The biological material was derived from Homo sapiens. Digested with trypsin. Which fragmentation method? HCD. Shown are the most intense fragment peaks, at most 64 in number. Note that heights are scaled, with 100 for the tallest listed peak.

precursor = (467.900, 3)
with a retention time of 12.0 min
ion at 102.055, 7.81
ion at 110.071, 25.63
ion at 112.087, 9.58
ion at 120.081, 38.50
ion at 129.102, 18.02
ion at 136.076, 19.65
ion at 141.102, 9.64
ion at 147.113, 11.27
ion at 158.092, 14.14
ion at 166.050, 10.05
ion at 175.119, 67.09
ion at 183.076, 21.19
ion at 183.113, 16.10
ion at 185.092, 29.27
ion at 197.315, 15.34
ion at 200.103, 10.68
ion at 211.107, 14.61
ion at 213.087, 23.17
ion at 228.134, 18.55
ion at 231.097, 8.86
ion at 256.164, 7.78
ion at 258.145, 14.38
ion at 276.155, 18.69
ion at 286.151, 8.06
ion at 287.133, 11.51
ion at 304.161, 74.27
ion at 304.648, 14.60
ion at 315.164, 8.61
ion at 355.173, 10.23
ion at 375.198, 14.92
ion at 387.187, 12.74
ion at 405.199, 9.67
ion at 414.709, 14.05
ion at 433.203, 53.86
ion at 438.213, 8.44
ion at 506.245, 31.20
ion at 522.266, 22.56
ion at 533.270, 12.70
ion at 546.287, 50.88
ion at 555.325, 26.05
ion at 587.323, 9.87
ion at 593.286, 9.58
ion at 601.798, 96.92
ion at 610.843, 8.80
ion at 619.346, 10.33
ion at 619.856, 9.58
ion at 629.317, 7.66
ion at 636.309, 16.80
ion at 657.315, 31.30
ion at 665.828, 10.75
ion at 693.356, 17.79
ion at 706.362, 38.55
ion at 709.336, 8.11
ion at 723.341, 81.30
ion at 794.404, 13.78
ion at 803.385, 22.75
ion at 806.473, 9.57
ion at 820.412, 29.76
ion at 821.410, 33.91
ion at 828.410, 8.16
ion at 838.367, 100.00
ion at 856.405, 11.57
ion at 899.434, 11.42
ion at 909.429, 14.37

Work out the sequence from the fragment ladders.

The precursor ion (m/z 467.900, charge 3+) has a neutral mass of 1400.678 Da.

Here is the y series, read from the C-terminus and starting from water plus a proton (19.018):
y1 175.119: +156.101 = R
y2 304.161: +129.042 = E
y3 433.203: +129.042 = E
y4 546.287: +113.084 = L/I
y5 693.356: +147.069 = F
y6 794.404: +101.048 = T
y7 909.429: +115.025 = D
Remaining mass between the last y ion and MH+: 492.26 = a stretch of undetermined residues

Reading the b ions from the N-terminus, with a proton (1.007) as the start:
b2 200.103: +199.096 = a gap (could be A + Q, in either order)
b ion 709.336: +509.233 = a stretch of undetermined residues
b ion 856.405: +147.069 = F

Given the precursor mass, the b ion at 200.103 and the y ion at 909.429 break bonds that are 293.16 apart: a gap (could be H + R, in either order)

These singly charged ions give only part of the sequence: <199.096><293.16>DTFLEER. Leu and Ile weigh the same, so both are written L.

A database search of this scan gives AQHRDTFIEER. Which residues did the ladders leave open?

- AQ: calculated 199.096, observed 199.096
- HR: calculated 293.160, observed 293.16
Its calculated mass is 1400.680 Da, and the precursor gives 1400.678.

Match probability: 99%
Fragment annotation: 102.055 E immonium; 110.071 H immonium; 112.087 R-NH3 immonium; 120.081 F immonium; 158.092 y1-NH3; 175.119 y1; 183.076 b2-NH3; 200.103 b2; 286.151 y2-H2O; 287.133 y2-NH3; 304.161 y2; 304.648 b5^2; 355.173 b6^2; 433.203 y3; 533.270 y8^2; 546.287 y4; 593.286 y9-NH3^2; 601.798 y9^2; 657.315 y10-NH3^2; 665.828 y10^2; 693.356 y5; 709.336 b6; 794.404 y6; 828.410 a7; 856.405 b7; 909.429 y7